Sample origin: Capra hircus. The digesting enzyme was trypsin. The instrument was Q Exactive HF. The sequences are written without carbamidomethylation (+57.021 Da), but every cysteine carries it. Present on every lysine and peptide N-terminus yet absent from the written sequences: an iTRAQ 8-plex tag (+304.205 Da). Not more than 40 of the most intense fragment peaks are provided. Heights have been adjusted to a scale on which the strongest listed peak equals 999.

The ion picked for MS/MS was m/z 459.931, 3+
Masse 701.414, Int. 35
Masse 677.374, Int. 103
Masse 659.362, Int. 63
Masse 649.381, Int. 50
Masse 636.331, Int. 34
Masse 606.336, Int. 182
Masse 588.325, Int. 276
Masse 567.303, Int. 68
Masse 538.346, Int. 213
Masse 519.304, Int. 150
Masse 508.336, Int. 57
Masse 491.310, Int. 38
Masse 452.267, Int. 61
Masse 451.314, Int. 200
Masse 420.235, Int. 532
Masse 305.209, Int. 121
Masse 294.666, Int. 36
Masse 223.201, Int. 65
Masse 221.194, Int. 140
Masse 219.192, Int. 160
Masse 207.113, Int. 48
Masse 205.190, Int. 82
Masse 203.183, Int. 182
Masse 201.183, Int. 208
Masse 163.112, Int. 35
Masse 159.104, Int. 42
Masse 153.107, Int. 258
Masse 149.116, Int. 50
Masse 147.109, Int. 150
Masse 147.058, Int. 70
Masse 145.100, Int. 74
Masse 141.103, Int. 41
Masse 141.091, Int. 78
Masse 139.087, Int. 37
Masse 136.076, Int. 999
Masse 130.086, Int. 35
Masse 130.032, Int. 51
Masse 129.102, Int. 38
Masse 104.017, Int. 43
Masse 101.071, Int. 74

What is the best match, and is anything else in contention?
DVSAYSK - very strong

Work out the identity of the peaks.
{"y1": 451.314, "y2": 538.346, "y3": 701.414, "b1": 420.235, "b2": 519.304, "b3": 606.336, "b4": 677.374, "b3-18": 588.325, "b4-18": 659.362, "a2": 491.310, "a4": 649.381, "imm. Y": 136.076, "cleaved tag": 305.209}

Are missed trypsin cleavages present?
Missed cleavages: none.

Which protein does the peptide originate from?
Plectin (PLEC, A0A452FMX3), residues 4030 to 4036 (shared; other genes: 10).

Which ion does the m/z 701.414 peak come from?
You are looking at y3 at m/z 701.414, which corresponds to the last 3 residues (YSK), charge 1+.

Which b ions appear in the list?
b1, b2, b3 and b4.